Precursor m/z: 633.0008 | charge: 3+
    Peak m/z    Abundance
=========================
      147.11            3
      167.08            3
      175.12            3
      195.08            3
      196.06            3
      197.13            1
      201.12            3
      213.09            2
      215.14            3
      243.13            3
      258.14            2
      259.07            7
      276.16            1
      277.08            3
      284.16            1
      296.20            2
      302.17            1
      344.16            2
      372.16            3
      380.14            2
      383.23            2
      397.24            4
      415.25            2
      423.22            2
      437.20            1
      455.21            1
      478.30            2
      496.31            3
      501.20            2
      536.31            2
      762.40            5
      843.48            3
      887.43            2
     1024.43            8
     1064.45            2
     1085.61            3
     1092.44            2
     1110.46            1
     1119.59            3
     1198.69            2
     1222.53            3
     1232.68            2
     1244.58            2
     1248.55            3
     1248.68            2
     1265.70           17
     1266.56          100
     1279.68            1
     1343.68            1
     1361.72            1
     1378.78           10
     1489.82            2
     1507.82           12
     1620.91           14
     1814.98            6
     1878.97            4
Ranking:
1) EM(+15.99)IELPLRHPEIFEK | near certain, 99%
PTMs: oxidation on M2
Elemental formula: C86H137N21O25S
Error: -0.5 ppm
Share of listed intensity explained: 32%
Backbone bonds with an ion: 9 of 14
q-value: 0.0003
Protein's organism: Candidatus Nitrosocaldus
Observed mass: 1895.981 Da
Assigned peaks: y1 = 147.11, b2-CH4SO = 213.09, y2-H2O = 258.14, b2-H2O = 259.07, y2 = 276.16, b2 = 277.08, b3-H2O = 372.16, y3 = 423.22, b4-H2O = 501.20, y4 = 536.31, y6 = 762.40, y10-NH3 = 1248.68, y10 = 1265.70, b11-H2O = 1343.68, y11 = 1378.78, y12-H2O = 1489.82, y12 = 1507.82, y13 = 1620.91

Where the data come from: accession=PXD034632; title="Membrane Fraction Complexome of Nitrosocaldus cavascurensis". Taxon: Candidatus Nitrosocaldus cavascurensis. Sample details: material: cell membrane fraction; medium: freshwater medium with 1 mM ammonium chloride and 1 mM pyruvate; setting: bioreactor batch culture at 68 °C, pH 7.0; extract: n-dodecyl-beta-D-maltoside solubilized membrane proteins, blue-native PAGE gel bands. Digested with trypsin. Measured on Q Exactive HF. The software merged each recognised isotope cluster into one peak at charge 1.